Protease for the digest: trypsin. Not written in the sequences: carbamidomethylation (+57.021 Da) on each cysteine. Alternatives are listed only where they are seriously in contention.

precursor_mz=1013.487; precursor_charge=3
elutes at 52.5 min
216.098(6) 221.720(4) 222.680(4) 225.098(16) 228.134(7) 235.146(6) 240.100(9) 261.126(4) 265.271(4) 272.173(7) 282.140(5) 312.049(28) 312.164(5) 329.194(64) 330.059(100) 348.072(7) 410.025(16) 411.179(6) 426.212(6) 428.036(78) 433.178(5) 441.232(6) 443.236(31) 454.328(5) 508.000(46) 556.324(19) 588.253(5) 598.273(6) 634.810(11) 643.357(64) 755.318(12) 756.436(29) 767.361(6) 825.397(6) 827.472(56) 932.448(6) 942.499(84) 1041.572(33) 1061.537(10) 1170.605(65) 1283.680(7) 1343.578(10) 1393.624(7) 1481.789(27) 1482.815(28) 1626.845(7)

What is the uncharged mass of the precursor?
3037.439 Da, i.e. (m/z − 1.00728) × 3.

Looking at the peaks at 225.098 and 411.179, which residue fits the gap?
A residue mass of 186.079, that of tryptophan (W), matches the observed gap of 186.081.

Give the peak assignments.
942.499 -> y9+ | 1170.605 -> y11+ | 643.357 -> y6+ | 329.194 -> y3+ | 827.472 -> y8+ | 1041.572 -> y10+ | 443.236 -> y4+ | 756.436 -> y7+ | 1481.789 -> y14+ | 556.324 -> y5+ | 225.098 -> b2+ | 755.318 -> b6+ | 228.134 -> LN internal | 1283.680 -> y12+ | 411.179 -> b3+ | 426.212 -> y4-NH3+ | 441.232 -> PTLE internal | 216.098 -> AGS internal | 433.178 -> b7-H2O++ | 312.164 -> y3-NH3+

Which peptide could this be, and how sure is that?
SHWSEQQQTTEAGSPTLEVDALSLNPGR, very high

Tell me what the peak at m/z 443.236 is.
m/z 443.236 is y4+: the last 4 residues (NPGR), charge 1+.

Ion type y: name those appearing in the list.
y3, y4, y5, y6, y7, y8, y9, y10, y11, y12 and y14.

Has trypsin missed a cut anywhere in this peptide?
It has none.